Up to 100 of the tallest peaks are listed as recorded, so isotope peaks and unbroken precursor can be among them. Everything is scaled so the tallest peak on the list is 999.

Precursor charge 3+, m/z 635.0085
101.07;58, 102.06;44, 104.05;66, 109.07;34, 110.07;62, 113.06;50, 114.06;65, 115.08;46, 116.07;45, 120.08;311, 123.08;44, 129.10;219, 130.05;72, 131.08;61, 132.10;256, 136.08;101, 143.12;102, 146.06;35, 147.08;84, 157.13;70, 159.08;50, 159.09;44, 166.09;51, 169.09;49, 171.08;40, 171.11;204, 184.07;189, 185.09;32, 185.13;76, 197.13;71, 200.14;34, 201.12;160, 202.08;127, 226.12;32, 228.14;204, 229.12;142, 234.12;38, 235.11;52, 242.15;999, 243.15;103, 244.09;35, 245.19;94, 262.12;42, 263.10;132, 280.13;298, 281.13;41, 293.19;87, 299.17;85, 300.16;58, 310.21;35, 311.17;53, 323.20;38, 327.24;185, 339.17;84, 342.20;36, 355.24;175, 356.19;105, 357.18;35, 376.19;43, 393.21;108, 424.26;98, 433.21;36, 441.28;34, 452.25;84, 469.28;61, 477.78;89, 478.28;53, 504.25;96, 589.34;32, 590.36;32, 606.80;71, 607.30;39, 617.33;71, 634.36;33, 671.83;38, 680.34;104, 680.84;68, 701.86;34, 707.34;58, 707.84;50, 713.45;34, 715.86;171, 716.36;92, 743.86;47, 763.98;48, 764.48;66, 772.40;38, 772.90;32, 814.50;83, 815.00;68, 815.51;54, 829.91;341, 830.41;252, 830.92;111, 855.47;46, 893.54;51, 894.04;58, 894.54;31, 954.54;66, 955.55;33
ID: VDRQKEVNENFAIDLI 90%
Intensity explained: 25%; Bond coverage: 7 of 15; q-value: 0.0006; From protein: NADH dehydrogenase [ubiquinone] iron-sulfur protein 6, mitochondrial (Ndufs6, P52503); Position in protein: 49-64; Neutral mass: 1902.004 Da; Stretches of unproven order: V1-V7, N8-N10
Peak annotations: b14²⁺ 829.91 | immonium F 120.08 | y1 132.10 | b14²⁺ iso1 830.41 | b12²⁺ 715.86 | b14²⁺ iso2 830.92 | b11²⁺ 680.34 | y2 245.19 | b12²⁺ iso1 716.36 | b10²⁺ 606.80 | b11²⁺ iso1 680.84 | b12-NH3²⁺ 707.34 | immonium Q 101.07 | b12-NH3²⁺ iso1 707.84 | b7 855.47 | immonium E 102.06 | b10²⁺ iso1 607.30 | b11-NH3²⁺ 671.83 | b13²⁺ 772.40 | y3-H2O 342.20 | b13²⁺ iso1 772.90

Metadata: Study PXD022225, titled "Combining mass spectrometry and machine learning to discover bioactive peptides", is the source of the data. The sample derives from Mus musculus. Sample details: material: brain; strain: C57BL/KS; genotype: Lepr db/+; health: lean control; time: age 15 weeks. The peptides were analyzed without enzymatic digestion. Fragmentation was carried out by HCD.